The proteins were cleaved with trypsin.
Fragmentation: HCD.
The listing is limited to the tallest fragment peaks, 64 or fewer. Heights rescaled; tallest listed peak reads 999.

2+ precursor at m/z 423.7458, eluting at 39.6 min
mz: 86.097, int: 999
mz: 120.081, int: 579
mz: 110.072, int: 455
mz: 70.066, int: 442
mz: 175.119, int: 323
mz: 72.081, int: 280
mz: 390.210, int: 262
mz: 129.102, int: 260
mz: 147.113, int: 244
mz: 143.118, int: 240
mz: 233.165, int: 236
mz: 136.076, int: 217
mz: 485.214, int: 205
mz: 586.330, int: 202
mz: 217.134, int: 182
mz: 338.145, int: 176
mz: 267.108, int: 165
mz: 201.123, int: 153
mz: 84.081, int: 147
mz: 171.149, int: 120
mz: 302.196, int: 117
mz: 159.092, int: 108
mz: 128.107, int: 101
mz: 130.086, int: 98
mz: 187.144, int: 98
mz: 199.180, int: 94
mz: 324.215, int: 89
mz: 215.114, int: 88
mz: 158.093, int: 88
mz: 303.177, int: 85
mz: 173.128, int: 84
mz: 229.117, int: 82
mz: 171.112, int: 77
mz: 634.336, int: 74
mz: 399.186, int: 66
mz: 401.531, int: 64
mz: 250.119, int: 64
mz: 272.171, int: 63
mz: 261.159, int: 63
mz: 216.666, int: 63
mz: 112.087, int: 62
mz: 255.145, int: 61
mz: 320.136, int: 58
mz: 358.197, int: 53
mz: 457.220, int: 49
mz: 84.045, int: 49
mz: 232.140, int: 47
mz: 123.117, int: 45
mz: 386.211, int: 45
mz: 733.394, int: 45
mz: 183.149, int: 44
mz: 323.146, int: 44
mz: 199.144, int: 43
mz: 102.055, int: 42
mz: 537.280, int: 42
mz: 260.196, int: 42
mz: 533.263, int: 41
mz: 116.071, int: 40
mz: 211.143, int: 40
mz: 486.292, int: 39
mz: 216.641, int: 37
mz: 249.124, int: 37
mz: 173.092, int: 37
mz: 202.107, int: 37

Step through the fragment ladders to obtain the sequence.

Precursor m/z 423.7458, charge 2+, neutral mass 845.477 Da.

Reading from the C-terminal end, the y series starts at water plus a proton (19.018):
y1 175.119: +156.101 = R
y2 272.171: +97.052 = P
y3 386.211: +114.040 = N
y5 586.330: +200.119 = maybe L/I + S, or T + V; order not shown
y6 733.394: +147.064 = F
From the final y ion to the full peptide (MH+): 113.09 = L/I

These steps get as far as LF<200.119>NPR, leaving the gaps open. L = Leu or Ile.

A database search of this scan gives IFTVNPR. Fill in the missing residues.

200.119 = TV (calculated 200.116)
Peptide mass: 845.476 Da (calculated).

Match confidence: good, 95%
Peaks accounted for: {"imm L/I": 86.097, "imm F": 120.081, "imm P": 70.066, "y1": 175.119, "imm V": 72.081, "a2": 233.165, "y5": 586.330, "internal-TV": 201.123, "y1-NH3": 158.093, "internal-TV-CO": 173.128, "y2": 272.171, "b2": 261.159, "imm R-NH3": 112.087, "y2-NH3": 255.145, "y6-H2O^2": 358.197, "y3": 386.211, "y6": 733.394, "internal-FT": 249.124}
Further peaks fit a co-eluting peptide: HEAFM(ox)PFSAGR (3+), giving y2 232.140, b2 267.108, y3 303.177, b3 338.145, y4 390.210, b4 485.214, y5 537.280